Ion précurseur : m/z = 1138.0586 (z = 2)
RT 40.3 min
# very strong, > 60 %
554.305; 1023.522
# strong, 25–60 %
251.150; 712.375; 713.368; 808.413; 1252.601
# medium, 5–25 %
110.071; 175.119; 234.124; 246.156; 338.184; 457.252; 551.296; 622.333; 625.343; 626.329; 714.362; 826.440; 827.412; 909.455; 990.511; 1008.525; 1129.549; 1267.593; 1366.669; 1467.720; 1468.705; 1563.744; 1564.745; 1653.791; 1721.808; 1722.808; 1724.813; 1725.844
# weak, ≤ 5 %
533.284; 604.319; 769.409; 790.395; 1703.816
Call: LHSNVAWTVEDPVDSAPPGQR (confidence 0.99)
Elemental formula: C99H151N29O33; Theoretical neutral mass: 2274.1029 Da; Precursor mass error: -0.1 ppm; Explained intensity: 85%; From protein: Mitotic interactor and substrate of PLK1 (MISP, Q8IVT2); Protein positions: 612-632; Species: Homo sapiens; Precursor neutral mass: 2274.103 Da; Order taken from the database: L1-H2, N4-V5, E10-D11, P12-V13, P18-Q20
Assignments: 175.12: y1, 457.25: y4, 554.31: y5, 625.34: y6, 712.38: y7, 827.41: y8, 1023.52: y10, 1267.59: y12, 1366.67: y13, 1467.72: y14, 1653.79: y15, 1724.81: y16, 251.15: b2, 338.18: b3, 551.30: b5, 622.33: b6, 808.41: b7, 909.46: b8, 1008.53: b9, 1252.60: b11, 1563.74: b14, 1721.81: b16, 533.28: b5-H2O, 604.32: b6-H2O, 790.40: b7-H2O, 990.51: b9-H2O, 1703.82: b16-H2O, 1129.55: precursor-NH3²⁺, 110.07: H immonium, 1564.75: b14 13C, 1722.81: b16 13C

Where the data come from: Taxonomy: Homo sapiens. How were the ions fragmented? By HCD.